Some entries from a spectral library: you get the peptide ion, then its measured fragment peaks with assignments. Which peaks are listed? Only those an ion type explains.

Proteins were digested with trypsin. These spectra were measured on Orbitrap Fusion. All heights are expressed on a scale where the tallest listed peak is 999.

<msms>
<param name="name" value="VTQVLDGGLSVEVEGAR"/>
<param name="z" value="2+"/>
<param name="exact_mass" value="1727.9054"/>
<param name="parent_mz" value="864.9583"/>
<productMz>173.127 175.118 183.112 200.139 201.123 228.133 230.112 303.178 311.171 329.182 400.256 428.249 432.219 442.266 523.326 531.291 541.334 656.354 660.331 755.897 759.401 846.431 855.950 959.508 1016.533 1055.542 1073.556 1170.575 1188.585 1301.668 1400.732</productMz>
<rel_int>59 135 116 86 58 148 87 164 425 447 114 331 97 62 63 85 69 73 271 115 203 476 68 155 262 56 799 88 999 692 263</rel_int>
<assignment>"a2" "y1" "b2-H2O" "internal-QV-CO" "b2" "internal-QV" "internal-TQ" "y3" "b3-H2O" "b3" "a4" "b4" "y4" "internal-TQVL" "b5-H2O" "y5" "b5" "b6" "y6" "y15-H2O^2+" "y7" "y8" "precursor-H2O^2+" "y9" "y10" "y11-H2O" "y11" "y12-H2O" "y12" "y13" "y14"</assignment>
</msms>
Confidence: 99%